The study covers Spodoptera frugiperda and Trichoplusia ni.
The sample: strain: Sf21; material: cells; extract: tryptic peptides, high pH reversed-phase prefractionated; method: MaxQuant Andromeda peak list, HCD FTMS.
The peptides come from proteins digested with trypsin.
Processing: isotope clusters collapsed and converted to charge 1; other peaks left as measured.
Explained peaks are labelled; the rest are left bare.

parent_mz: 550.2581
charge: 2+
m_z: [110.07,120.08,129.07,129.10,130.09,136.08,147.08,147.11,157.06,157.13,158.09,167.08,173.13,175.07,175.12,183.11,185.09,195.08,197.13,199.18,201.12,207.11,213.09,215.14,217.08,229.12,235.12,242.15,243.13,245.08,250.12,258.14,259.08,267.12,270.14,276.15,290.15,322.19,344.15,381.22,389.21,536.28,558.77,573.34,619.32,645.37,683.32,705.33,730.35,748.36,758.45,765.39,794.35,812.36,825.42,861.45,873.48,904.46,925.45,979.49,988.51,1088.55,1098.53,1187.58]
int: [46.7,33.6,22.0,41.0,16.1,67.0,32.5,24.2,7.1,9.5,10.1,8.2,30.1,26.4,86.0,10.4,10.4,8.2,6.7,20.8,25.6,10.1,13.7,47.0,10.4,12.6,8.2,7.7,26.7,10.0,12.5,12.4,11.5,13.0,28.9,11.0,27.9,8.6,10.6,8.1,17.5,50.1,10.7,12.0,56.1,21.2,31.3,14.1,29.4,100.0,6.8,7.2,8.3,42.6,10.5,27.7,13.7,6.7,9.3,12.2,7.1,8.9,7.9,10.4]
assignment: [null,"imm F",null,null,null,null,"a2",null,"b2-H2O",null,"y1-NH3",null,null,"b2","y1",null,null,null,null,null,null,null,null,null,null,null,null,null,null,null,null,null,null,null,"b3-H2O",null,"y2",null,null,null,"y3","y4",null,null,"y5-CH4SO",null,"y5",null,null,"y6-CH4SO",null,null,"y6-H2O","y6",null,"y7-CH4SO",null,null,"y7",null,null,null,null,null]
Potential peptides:
- SSIEM(+15.99)FVDR, 99%
Elemental formula: C46H74N12O17S | Calculated mass: 1098.5016 Da | Explained intensity: 44% | Order taken from the database: none